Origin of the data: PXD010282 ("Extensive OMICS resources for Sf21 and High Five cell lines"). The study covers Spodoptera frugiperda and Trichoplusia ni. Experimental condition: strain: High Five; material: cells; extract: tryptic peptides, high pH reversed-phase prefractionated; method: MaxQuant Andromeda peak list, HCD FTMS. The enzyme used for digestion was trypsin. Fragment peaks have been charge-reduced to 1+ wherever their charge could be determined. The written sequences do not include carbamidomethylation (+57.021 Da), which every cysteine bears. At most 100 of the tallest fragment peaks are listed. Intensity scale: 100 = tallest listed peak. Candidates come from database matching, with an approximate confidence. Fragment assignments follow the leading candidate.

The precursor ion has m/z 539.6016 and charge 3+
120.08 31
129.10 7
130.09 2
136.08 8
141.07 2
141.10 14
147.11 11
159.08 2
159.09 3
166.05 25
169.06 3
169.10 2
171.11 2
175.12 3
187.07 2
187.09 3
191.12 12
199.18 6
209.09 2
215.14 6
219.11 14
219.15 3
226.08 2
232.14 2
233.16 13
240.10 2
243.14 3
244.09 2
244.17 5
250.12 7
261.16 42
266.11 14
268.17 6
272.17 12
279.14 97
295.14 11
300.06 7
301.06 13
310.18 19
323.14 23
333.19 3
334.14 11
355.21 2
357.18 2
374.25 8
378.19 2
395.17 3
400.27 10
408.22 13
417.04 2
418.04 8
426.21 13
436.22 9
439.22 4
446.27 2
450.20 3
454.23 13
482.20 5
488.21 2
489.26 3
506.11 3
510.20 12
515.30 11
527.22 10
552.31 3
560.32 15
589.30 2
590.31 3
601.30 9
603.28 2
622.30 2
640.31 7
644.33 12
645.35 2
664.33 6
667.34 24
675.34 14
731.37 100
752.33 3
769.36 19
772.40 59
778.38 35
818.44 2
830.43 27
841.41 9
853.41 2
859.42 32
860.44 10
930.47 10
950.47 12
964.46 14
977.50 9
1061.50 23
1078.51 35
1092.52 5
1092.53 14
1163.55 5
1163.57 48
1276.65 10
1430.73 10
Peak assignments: 147.11 [y1 +K], 244.17 [y2 +P], 400.27 [y3 +R], 515.30 [y4 +D], 644.33 [y5 +E], 731.37 [y6 +S], 830.43 [y7 +V], 977.50 [y8 +F], 489.26 [y8^2+], 1092.53 [y9 +D], 1163.57 [y10 +A], 1276.65 [y11 +L], 667.34 [y12^2+ +G], 1430.73 [y13 +P], 187.07 [b2 +EG], 454.23 [b5 +PGL], 129.10 [y1-18], 130.09 [y1-17], 357.18 [y6-18^2+], 169.06 [b2-18], 266.11 [b3-18], 323.14 [b4-18], 436.22 [b5-18], 769.36 [b8-18], 159.08 [a2], 268.17 [int. PGL], 334.14 [int. ADF], 488.21 [int. SEDR], 601.30 [int. PGLADF], 120.08 [imm. F]
Possible peptides: {"EGPGLADFVSEDRPK": 0.99}
PTMs: none
Intensity explained: 38%
Organism: Trichoplusia ni
Measured neutral mass: 1615.783 Da
Order not shown by the fragments: E1-G2